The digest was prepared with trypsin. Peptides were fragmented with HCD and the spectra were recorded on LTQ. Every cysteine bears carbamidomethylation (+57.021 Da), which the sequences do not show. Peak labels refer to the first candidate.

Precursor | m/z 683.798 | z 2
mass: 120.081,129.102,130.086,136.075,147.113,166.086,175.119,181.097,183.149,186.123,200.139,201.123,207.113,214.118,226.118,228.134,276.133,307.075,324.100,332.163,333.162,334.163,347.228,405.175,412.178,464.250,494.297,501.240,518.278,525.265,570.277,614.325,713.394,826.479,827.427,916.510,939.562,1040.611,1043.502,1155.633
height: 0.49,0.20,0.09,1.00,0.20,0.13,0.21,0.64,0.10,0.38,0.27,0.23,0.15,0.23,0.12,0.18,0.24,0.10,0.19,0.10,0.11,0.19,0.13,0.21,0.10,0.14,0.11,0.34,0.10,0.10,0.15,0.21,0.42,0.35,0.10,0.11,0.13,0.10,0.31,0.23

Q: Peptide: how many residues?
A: 11 residues in total.

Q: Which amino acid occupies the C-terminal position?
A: Lysine, K.

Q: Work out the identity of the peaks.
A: 147.113 = y1 +K | 347.228 = y3 +SI | 494.297 = y4 +F | 827.427 = y7 +DAF | 1043.502 = y9 +SE | 324.100 = b2 +YC | 129.102 = y1-18 | 130.086 = y1-17 | 120.081 = Imm-F | 136.075 = Imm-Y

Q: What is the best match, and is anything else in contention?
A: YCSEDAFFSIK
Reliability: 90%
Other contenders: n/a

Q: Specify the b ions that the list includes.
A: b2.

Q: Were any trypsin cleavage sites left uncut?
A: Missed cleavages: none.

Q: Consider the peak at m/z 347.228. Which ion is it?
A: It is y3 at m/z 347.228: the last 3 residues (SIK), charge 1+.